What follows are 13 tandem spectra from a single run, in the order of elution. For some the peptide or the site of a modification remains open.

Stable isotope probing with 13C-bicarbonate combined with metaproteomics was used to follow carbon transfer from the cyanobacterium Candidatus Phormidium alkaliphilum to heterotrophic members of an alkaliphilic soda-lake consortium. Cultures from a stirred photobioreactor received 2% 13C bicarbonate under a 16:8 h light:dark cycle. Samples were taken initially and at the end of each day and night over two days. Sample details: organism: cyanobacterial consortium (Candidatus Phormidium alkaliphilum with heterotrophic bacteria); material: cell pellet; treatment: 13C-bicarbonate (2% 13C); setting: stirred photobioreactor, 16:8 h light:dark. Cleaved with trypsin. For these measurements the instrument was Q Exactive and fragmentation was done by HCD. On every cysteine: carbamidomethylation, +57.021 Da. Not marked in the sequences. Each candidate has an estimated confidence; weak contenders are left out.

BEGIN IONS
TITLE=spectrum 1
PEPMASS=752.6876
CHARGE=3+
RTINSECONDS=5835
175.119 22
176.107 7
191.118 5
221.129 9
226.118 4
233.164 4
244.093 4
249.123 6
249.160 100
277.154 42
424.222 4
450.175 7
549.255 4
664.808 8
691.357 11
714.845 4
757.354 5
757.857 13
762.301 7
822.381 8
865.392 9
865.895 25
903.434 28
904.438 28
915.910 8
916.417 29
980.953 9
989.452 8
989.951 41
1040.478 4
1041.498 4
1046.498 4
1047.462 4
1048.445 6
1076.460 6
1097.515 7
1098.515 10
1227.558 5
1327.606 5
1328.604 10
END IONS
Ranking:
- YLFTSESVTEGHPDKICDR via the M+2 peak (99%)
Modifications: only the fixed ones
Formula: C97H148N26O34S
Matched intensity: 82%
Precursor neutral mass: 2255.041 Da (M+2 peak)
Matched peaks: y1 = 175.119; internal FT-CO = 221.129; internal FT = 249.123; a2 = 249.160; b2 = 277.154; b3 = 424.222; y3 = 450.175; y9^2+ = 549.255; y5 = 691.357; y13^2+ = 757.354; y13^2+ M+1 = 757.857; y15^2+ = 865.392; y15^2+ M+1 = 865.895; y7 = 903.434; y7 M+1 = 904.438; y16^2+ = 915.910; y16^2+ M+1 = 916.417; y17^2+ = 989.452; y17^2+ M+1 = 989.951; y9 = 1097.515; y9 M+1 = 1098.515; y11 = 1327.606; y11 M+1 = 1328.604

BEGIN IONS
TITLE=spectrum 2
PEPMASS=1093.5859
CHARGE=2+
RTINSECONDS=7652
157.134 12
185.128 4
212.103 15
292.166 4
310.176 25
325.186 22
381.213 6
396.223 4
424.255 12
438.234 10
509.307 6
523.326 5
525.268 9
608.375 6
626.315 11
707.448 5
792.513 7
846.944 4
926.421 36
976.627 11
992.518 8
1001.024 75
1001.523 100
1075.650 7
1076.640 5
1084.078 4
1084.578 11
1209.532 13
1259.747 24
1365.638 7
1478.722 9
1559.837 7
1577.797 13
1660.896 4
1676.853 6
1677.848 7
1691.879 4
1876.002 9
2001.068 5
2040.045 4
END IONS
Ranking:
- AIPNLVVIRPADGNETSGAYK via the M+1 peak (99%)
Modifications: none
Formula: C96H157N27O31
Matched intensity: 93%
Precursor neutral mass: 2185.157 Da (M+1 peak)
Matched peaks: a2 = 157.134; b2 = 185.128; internal PN = 212.103; y2-H2O = 292.166; y2 = 310.176; internal IPN = 325.186; y3 = 381.213; b4 = 396.223; internal PNLV = 424.255; y4 = 438.234; b5 = 509.307; internal PNLVV = 523.326; y5 = 525.268; b6 = 608.375; y6 = 626.315; b7 = 707.448; y9 = 926.421; b9 = 976.627; y19-NH3^2+ = 992.518; y19^2+ = 1001.024; y19^2+ M+1 = 1001.523; precursor-H2O^2+ = 1084.078; precursor-NH3^2+ = 1084.578; y12 = 1209.532; b12 = 1259.747; y13 = 1365.638; y14 = 1478.722; b15 = 1559.837; y15 = 1577.797; b16 = 1660.896; y16 = 1676.853; y16 M+1 = 1677.848; b19 = 1876.002

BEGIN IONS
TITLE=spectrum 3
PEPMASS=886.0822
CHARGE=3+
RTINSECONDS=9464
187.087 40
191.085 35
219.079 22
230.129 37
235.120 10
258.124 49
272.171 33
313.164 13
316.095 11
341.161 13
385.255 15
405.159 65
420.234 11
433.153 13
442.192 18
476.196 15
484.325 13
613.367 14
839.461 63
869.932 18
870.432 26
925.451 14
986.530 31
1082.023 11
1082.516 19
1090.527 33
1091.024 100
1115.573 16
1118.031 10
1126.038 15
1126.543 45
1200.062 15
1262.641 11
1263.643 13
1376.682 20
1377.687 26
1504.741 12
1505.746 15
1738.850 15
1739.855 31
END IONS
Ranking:
- AWM[Oxidation]APTDQPHQNFEFPEEVLPR via the M+1 peak (85%)
Modifications: oxidation on M3
Formula: C120H171N31O36S
Matched intensity: 87%
Precursor neutral mass: 2655.225 Da (M+1 peak)
Matched peaks: internal M[Oxidation]A-CO = 191.085; internal M[Oxidation]A = 219.079; a2 = 230.129; internal PH = 235.120; b2 = 258.124; y2 = 272.171; b3-CH4SO = 341.161; y3 = 385.255; b3 = 405.159; y7^2+ = 420.234; internal PTDQ = 442.192; b4 = 476.196; y4 = 484.325; y5 = 613.367; y7 = 839.461; y14^2+ = 869.932; y14^2+ M+1 = 870.432; y15-NH3^2+ = 925.451; y8 = 986.530; y18^2+ = 1090.527; y18^2+ M+1 = 1091.024; y9 = 1115.573; y19^2+ = 1126.038; y19^2+ M+1 = 1126.543; y10 = 1262.641; y10 M+1 = 1263.643; y11 = 1376.682; y11 M+1 = 1377.687; y12 = 1504.741; y12 M+1 = 1505.746; y14 = 1738.850; y14 M+1 = 1739.855

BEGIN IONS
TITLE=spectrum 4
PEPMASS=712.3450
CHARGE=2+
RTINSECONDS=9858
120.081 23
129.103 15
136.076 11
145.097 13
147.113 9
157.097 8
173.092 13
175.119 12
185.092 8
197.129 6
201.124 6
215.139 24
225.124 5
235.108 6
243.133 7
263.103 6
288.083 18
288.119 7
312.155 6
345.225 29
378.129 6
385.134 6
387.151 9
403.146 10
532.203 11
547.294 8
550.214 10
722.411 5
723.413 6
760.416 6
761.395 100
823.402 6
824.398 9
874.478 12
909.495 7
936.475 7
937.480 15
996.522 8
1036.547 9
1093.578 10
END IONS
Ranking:
- DGDVVIVDEFTGR via the M+2 peak (70%)
Precursor neutral mass: 1422.675 Da (M+2 peak)
Matched peaks: F immonium = 120.081; y1 = 175.119; b3 = 288.083; b4 = 387.151; y7 = 823.402; y7 M+1 = 824.398; y8 = 936.475; y8 M+1 = 937.480

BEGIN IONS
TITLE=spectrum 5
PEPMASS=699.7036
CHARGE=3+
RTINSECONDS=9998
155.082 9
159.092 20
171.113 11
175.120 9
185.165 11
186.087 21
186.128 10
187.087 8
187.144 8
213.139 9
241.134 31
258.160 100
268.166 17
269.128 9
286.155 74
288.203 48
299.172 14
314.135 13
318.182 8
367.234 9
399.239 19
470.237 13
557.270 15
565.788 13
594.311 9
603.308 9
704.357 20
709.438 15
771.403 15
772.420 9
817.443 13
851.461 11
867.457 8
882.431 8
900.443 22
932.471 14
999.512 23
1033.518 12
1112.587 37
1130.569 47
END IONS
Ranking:
- ANLATEPGIVPTDLTEADLR via the M+1 peak (99%)
Modifications: none
Formula: C90H150N24O33
Matched intensity: 36%
Precursor neutral mass: 2096.089 Da (M+1 peak)
Matched peaks: y1 = 175.120; b2 = 186.087; internal PGI = 268.166; y2 = 288.203; b3 = 299.172; internal PTD = 314.135; internal PGIV = 367.234; y10-NH3^2+ = 557.270; y10^2+ = 565.788; y5 = 603.308; y6 = 704.357; y7 = 817.443; b9 = 867.457; y8 = 932.471; y9 = 1033.518; y10 = 1130.569

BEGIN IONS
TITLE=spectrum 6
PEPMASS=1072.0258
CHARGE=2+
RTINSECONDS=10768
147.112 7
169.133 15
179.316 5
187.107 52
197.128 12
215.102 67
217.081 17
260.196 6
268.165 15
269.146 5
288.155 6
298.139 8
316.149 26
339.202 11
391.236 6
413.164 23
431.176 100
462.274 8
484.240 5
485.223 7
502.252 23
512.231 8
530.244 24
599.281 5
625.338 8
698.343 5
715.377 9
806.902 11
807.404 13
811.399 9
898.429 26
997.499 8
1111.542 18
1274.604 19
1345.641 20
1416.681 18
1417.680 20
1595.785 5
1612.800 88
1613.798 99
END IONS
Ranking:
- DVTDVPVAAYNVSGEYAMIK via the M+1 peak (99%)
Modifications: none
Formula: C95H148N22O32S
Matched intensity: 95%
Precursor neutral mass: 2142.037 Da (M+1 peak)
Matched peaks: y1 = 147.112; internal VP-CO = 169.133; a2 = 187.107; internal VP = 197.128; b2 = 215.102; internal TD = 217.081; y2 = 260.196; internal PVA = 268.165; a3 = 288.155; b3-H2O = 298.139; b3 = 316.149; internal PVAA = 339.202; y3 = 391.236; b4-H2O = 413.164; b4 = 431.176; y4 = 462.274; a5 = 502.252; b5-H2O = 512.231; b5 = 530.244; y5 = 625.338; y15^2+ = 806.902; y15^2+ M+1 = 807.404; y7 = 811.399; y8 = 898.429; y9 = 997.499; y10 = 1111.542; y11 = 1274.604; y12 = 1345.641; y13 = 1416.681; y13 M+1 = 1417.680; y15-NH3 = 1595.785; y15 = 1612.800; y15 M+1 = 1613.798

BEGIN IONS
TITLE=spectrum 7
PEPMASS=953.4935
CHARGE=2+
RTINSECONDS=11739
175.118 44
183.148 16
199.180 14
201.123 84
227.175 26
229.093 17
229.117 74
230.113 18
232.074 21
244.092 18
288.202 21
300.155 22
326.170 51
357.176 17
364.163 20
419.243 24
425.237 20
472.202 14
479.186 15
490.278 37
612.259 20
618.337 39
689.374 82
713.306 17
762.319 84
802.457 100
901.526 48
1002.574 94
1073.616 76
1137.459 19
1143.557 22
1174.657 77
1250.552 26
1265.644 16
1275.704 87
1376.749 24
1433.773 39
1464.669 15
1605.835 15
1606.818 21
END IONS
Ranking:
- DLAGDGTTTATVLAQAMIR via the M+1 peak (99%)
Modifications: none
Formula: C79H137N23O29S
Matched intensity: 71%
Precursor neutral mass: 1904.972 Da (M+1 peak)
Matched peaks: y1 = 175.118; a2 = 201.123; b2 = 229.117; internal AGD = 244.092; y2 = 288.202; b3 = 300.155; b4 = 357.176; y3 = 419.243; b5 = 472.202; y4 = 490.278; b7-H2O = 612.259; y5 = 618.337; y6 = 689.374; b8-H2O = 713.306; y7 = 802.457; y8 = 901.526; y9 = 1002.574; y10 = 1073.616; y11 = 1174.657; y12 = 1275.704; y13 = 1376.749; y14 = 1433.773

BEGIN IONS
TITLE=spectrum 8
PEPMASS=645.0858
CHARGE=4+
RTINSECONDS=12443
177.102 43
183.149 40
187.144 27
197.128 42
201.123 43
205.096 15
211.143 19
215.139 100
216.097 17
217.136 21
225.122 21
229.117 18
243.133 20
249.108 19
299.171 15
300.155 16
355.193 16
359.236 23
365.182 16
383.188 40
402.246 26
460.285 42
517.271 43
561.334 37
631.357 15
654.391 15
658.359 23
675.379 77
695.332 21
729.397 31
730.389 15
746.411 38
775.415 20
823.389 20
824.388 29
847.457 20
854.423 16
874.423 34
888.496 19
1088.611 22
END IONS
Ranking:
- EIGTPIIMHDFLTGGFTANTTLAR via the M+1 peak (90%)
Modifications: none
Formula: C115H182N30O35S
Matched intensity: 54%
Precursor neutral mass: 2576.314 Da (M+1 peak)
Matched peaks: internal GF-CO = 177.102; internal PI-CO = 183.149; internal GF = 205.096; internal PI = 211.143; a2 = 215.139; internal NT = 216.097; b2-H2O = 225.122; b2 = 243.133; b3 = 300.155; y3 = 359.236; b4-H2O = 383.188; y4 = 460.285; y10-H2O^2+ = 517.271; y5 = 561.334; y6 = 675.379; y7 = 746.411; y8 = 847.457

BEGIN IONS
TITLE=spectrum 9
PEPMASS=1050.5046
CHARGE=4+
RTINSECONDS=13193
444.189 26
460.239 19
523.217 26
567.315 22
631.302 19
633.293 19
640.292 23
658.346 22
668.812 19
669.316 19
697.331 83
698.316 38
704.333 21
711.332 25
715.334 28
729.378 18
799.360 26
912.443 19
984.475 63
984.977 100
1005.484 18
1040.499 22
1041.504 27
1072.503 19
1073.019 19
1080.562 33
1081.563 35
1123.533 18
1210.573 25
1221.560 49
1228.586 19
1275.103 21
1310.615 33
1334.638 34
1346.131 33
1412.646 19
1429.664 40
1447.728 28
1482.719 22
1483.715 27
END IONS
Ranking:
- MSPQPGVPAEEAAAAVAAESSTGTW[Oxidation]TTVWTDGLTDLDRYK via the M+3 peak (50%)
Precursor neutral mass: 4197.989 Da (M+3 peak)
Matched peaks: b4 = 444.189; b7 = 697.331; y16-H2O^2+ = 984.475; y16-NH3^2+ = 984.977; y18^2+ = 1072.503; y9 = 1080.562; y9 M+1 = 1081.563; y12 = 1482.719; y12 M+1 = 1483.715

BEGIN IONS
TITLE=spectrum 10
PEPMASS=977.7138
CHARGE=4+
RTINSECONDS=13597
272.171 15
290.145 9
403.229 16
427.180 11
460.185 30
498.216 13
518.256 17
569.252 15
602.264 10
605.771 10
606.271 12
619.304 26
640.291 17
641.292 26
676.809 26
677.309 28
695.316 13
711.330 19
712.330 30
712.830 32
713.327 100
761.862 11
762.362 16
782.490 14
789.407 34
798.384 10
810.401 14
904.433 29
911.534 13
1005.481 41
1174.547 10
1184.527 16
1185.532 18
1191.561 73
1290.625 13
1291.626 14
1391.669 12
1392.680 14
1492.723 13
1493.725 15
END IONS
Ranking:
- M[Oxidation]SPQPGVPAEEAAAAVAAESSTGTWTTVWTDGLTDLDR via the M+3 peak (90%)
Modifications: oxidation on M1
Formula: C167H258N44O62S
Matched intensity: 59%
Precursor neutral mass: 3906.826 Da (M+3 peak)
Matched peaks: y2 = 290.145; y3 = 403.229; internal PAEE = 427.180; b4 = 460.185; internal PAEEA = 498.216; y4 = 518.256; internal PAEEAA = 569.252; y5 = 619.304; b7-H2O = 695.316; b7 = 713.327; y7 = 789.407; y8 = 904.433; y9 = 1005.481; y10 = 1191.561; y11 = 1290.625; y11 M+1 = 1291.626; y12 = 1391.669; y12 M+1 = 1392.680; y13 = 1492.723; y13 M+1 = 1493.725

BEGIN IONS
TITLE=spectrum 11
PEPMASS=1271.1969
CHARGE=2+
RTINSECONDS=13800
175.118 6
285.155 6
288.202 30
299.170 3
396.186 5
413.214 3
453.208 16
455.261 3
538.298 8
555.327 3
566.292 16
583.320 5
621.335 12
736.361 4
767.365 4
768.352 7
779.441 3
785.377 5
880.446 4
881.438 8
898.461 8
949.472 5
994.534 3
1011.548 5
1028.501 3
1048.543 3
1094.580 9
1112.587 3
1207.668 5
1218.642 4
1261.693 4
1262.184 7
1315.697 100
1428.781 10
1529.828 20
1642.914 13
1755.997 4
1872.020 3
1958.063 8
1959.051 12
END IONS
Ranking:
- QGVQGISDIITIPGLVNVDFADIR via the M+1 peak (99%)
Modifications: none
Formula: C113H186N30O36
Matched intensity: 93%
Precursor neutral mass: 2540.379 Da (M+1 peak)
Matched peaks: y1 = 175.118; b3 = 285.155; y2 = 288.202; internal QGI = 299.170; b4-NH3 = 396.186; b4 = 413.214; b5-NH3 = 453.208; a6 = 555.327; b6-NH3 = 566.292; b6 = 583.320; y5 = 621.335; y6 = 736.361; b8-H2O = 767.365; b8-NH3 = 768.352; b8 = 785.377; b9-H2O = 880.446; b9-NH3 = 881.438; b9 = 898.461; y8 = 949.472; b10 = 1011.548; y9 = 1048.543; b11-H2O = 1094.580; b11 = 1112.587; b12-H2O = 1207.668; y11 = 1218.642; precursor-NH3^2+ = 1262.184; y12 = 1315.697; y13 = 1428.781; y14 = 1529.828; y15 = 1642.914; y16 = 1755.997; y18 = 1958.063; y18 M+1 = 1959.051

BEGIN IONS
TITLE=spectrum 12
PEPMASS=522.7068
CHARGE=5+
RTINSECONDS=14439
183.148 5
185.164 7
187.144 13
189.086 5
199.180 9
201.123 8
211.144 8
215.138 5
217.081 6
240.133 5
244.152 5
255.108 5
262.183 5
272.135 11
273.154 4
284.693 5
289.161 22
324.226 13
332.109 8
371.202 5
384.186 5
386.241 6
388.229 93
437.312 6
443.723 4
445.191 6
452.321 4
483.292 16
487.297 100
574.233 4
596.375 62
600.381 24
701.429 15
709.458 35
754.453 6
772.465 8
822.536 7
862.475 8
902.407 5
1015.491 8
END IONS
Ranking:
- SGKPLLIISEDIEKEALATLVVNR via the M+1 peak (99%)
Modifications: none
Formula: C116H202N30O37
Matched intensity: 88%
Precursor neutral mass: 2608.498 Da (M+1 peak)
Matched peaks: internal PL-CO = 183.148; internal TL-CO = 187.144; internal SE-CO = 189.086; internal IS = 201.123; internal PL = 211.144; internal TL = 215.138; internal SE = 217.081; y4^2+ = 244.152; y2-NH3 = 272.135; b3 = 273.154; y2 = 289.161; internal PLL = 324.226; internal SED = 332.109; y3-NH3 = 371.202; y3 = 388.229; internal PLLI = 437.312; internal ISED = 445.191; internal KPLL = 452.321; b5 = 483.292; y4 = 487.297; b6 = 596.375; y5 = 600.381; y6 = 701.429; b7 = 709.458; y7-H2O = 754.453; y7 = 772.465; b8 = 822.536; b16^2+ = 862.475

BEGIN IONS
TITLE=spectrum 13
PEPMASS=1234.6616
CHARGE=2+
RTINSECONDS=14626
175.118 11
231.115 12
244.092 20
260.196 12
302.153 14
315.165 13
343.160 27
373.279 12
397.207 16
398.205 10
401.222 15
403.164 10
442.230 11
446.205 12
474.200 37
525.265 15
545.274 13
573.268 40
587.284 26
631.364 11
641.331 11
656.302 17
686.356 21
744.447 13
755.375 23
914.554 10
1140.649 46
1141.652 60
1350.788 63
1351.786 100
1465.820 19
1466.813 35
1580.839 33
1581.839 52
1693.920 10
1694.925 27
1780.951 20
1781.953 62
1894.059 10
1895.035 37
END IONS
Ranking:
- GDAVMVLSLDDPLPEGILEEILK via the M+2 peak (99%)
Modifications: none
Formula: C110H184N24O37S
Matched intensity: 84%
Precursor neutral mass: 2467.309 Da (M+2 peak)
Matched peaks: internal VM = 231.115; b3 = 244.092; y2 = 260.196; internal AVM = 302.153; a4 = 315.165; b4 = 343.160; y3 = 373.279; internal LPEG = 397.207; internal AVMV = 401.222; a5 = 446.205; b5 = 474.200; a6 = 545.274; b6 = 573.268; y5 = 631.364; b7 = 686.356; y6 = 744.447; b8-H2O = 755.375; y8 = 914.554; y10 = 1140.649; y10 M+1 = 1141.652; y12 = 1350.788; y12 M+1 = 1351.786; y13 = 1465.820; y13 M+1 = 1466.813; y14 = 1580.839; y14 M+1 = 1581.839; y15 = 1693.920; y15 M+1 = 1694.925; y16 = 1780.951; y16 M+1 = 1781.953